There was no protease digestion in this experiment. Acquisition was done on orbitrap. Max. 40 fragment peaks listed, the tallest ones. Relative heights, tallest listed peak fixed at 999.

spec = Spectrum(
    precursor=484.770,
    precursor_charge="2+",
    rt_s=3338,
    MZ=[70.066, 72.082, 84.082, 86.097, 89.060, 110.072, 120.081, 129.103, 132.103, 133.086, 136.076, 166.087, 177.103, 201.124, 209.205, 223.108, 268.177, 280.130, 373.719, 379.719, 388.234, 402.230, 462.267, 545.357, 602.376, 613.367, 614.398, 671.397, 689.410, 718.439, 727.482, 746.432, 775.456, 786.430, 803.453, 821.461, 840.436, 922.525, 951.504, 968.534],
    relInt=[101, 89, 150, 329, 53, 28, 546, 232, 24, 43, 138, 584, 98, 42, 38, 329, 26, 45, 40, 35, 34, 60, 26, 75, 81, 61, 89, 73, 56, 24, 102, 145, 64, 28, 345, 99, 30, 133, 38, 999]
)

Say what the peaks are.
166.087 (y1 +F), 223.108 (y2 +G), 280.130 (y3 +G), 840.436 (y8), 545.357 (b4), 602.376 (b5 +G), 689.410 (b6 +S), 746.432 (b7 +G), 373.719 (b7++), 803.453 (b8 +G), 402.230 (b8++), 268.177 (b2-NH3), 671.397 (b6-H2O), 786.430 (b8-NH3), 718.439 (a7), 775.456 (a8), 968.534 (prec), 84.082 (imm K-NH3), 86.097 (imm L/I), 120.081 (imm F)

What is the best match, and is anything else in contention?
KRFLGSGGF (prob. 99%)